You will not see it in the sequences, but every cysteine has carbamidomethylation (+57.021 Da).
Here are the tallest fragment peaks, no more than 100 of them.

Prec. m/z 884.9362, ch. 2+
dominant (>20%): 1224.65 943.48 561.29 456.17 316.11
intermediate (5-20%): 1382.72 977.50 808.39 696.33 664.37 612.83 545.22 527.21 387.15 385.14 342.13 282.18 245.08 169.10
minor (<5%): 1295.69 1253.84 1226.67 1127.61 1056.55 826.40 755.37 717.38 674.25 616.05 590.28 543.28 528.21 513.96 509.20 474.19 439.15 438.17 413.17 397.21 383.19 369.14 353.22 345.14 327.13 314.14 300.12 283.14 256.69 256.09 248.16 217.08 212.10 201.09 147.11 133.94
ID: DEAASAPAIPEGVPTDTK (confident)
Formula: C75H121N19O30
Monoisotopic mass: 1767.8527 Da
Error: +2.9 ppm
Protein: Charged multivesicular body protein 5 (CHMP5, Q9NZZ3)
Protein positions: 184-201
Taxon: Homo sapiens
Precursor neutral mass: 1767.858 Da
Identified fragments: 147.11 y1, 169.10 AP internal, 201.09 EA internal, 217.08 a2, 245.08 b2, 248.16 y2, 282.18 PAI internal, 314.14 PTD internal, 316.11 b3, 353.22 APAI internal, 369.14 b4-H2O, 383.19 PEGV internal, 387.15 b4, 397.21 IPEG internal, 456.17 b5-H2O, 474.19 b5, 527.21 b6-H2O, 543.28 y5-H2O, 545.22 b6, 561.29 y5, 612.83 y12++, 717.38 y7, 808.39 b9-H2O, 826.40 b9, 943.48 y9, 1056.55 y10, 1127.61 y11, 1224.65 y12, 1295.69 y13, 1382.72 y14

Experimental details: Source species: Homo sapiens. Fragmentation method: HCD.